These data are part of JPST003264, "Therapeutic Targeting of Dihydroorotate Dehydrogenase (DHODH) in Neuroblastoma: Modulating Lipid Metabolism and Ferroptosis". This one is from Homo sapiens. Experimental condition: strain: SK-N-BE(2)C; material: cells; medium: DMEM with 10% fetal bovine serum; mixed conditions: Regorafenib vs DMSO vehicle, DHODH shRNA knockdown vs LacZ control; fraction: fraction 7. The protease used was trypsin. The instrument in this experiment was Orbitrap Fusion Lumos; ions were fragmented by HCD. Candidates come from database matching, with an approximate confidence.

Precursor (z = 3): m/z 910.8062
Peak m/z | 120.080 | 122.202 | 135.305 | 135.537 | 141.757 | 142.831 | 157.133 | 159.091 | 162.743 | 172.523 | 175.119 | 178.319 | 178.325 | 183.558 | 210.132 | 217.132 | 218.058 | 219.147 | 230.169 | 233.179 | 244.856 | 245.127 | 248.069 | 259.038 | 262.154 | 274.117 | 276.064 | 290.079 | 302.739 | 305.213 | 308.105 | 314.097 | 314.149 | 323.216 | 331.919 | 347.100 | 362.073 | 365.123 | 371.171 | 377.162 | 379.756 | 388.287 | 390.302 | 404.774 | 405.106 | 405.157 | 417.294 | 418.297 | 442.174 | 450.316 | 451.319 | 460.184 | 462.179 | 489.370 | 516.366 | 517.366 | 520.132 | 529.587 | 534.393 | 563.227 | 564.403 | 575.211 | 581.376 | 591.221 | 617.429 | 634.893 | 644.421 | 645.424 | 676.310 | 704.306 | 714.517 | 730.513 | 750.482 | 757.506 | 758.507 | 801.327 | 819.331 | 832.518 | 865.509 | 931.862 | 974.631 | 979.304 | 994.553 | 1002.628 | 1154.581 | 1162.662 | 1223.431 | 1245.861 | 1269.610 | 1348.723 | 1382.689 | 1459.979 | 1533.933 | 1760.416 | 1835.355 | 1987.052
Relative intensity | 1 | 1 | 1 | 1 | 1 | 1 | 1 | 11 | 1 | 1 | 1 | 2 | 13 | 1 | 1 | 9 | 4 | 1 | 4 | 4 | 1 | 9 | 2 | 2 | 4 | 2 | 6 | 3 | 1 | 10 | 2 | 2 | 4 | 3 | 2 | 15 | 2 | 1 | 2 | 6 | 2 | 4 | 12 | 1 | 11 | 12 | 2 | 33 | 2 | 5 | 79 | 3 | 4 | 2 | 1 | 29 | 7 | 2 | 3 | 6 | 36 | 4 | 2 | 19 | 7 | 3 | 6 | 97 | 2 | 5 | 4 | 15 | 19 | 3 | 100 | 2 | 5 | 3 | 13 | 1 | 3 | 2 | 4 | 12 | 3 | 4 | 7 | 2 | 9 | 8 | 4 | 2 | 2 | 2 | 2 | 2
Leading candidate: (+304.21)-IVQIPFC(+57.02)GEIDC(+57.02)EDWIK(+304.21) [0.99]
Share of listed intensity explained: 80%
Bond coverage: 14 of 16
Protein match: Bifunctional glutamate/proline--tRNA ligase (EPRS1, P07814)
Position in protein: 1442-1458
Species: Homo sapiens
Ions assigned: imm. F = 120.080; imm. W = 159.091; internal PF-CO = 217.132; internal C(+57.02)G = 218.058; internal PF = 245.127; internal DC(+57.02)-CO = 248.069; internal DC(+57.02) = 276.064; internal C(+57.02)E = 290.079; whole tag = 305.213; internal FC(+57.02) = 308.105; internal C(+57.02)GE = 347.100; a1 = 390.302; internal DC(+57.02)E = 405.106; internal PFC(+57.02) = 405.157; b1 = 418.297; y1 = 451.319; internal C(+57.02)GEI = 460.184; internal PFC(+57.02)G = 462.179; a2 = 489.370; b2 = 517.366; internal DC(+57.02)ED = 520.132; y2 = 564.403; internal PFC(+57.02)GE = 591.221; a3 = 617.429; b3 = 645.424; internal PFC(+57.02)GEI = 704.306; a4 = 730.513; y3 = 750.482; b4 = 758.507; y4 = 865.509; a6 = 974.631; y5 = 994.553; b6 = 1002.628; y6 = 1154.581; b7 = 1162.662; y7 = 1269.610; b9 = 1348.723; y8 = 1382.689